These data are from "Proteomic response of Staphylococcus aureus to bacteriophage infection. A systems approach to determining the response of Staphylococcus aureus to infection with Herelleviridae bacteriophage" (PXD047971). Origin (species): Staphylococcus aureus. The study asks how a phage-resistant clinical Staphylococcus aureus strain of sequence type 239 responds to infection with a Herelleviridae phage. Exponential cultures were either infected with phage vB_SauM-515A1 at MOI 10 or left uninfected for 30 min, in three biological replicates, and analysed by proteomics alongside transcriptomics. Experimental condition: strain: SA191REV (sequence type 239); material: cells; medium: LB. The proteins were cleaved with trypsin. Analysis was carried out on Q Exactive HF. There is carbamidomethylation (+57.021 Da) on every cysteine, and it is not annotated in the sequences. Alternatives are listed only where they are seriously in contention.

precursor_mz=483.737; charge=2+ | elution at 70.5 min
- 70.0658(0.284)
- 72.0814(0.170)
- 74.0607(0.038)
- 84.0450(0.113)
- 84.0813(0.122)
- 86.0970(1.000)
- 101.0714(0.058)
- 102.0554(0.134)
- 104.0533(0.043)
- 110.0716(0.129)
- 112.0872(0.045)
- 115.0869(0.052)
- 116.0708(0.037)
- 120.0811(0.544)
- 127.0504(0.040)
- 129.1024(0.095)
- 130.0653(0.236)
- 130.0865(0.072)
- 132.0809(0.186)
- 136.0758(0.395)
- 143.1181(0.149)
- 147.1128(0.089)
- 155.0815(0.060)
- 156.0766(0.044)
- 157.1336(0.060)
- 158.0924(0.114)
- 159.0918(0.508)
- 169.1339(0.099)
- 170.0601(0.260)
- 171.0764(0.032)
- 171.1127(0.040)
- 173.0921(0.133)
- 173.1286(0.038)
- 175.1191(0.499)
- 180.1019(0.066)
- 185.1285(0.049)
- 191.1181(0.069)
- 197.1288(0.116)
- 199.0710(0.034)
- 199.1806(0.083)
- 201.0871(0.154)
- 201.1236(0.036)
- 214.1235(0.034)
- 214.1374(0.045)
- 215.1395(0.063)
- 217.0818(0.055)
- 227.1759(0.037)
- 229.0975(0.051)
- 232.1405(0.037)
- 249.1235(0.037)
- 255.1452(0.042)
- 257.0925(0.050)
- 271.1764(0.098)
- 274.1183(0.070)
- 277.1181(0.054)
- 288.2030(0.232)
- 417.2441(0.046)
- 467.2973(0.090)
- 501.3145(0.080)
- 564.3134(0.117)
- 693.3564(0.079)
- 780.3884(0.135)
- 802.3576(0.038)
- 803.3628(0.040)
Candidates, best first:
- WSEFEIR (prob. 99%)
Modifications: none; Theoretical neutral mass: 965.4607 Da; Bonds covered: 6 of 6; Taxon: Staphylococcus aureus; Measured neutral mass: 965.459 Da
Marked peaks: 86.0970 imm L/I, 120.0811 imm F, 159.0918 imm W, 175.1191 y1, 288.2030 y2, 780.3884 y6, 102.0554 imm E, 564.3134 y4, 158.0924 y1-NH3, 84.0450 imm E-H2O, 271.1764 y2-NH3, 693.3564 y5, 274.1183 b2, 217.0818 int. SE, 277.1181 int. EF, 417.2441 y3, 112.0872 imm R-NH3, 249.1235 int. EF-CO, 199.0710 int. SE-H2O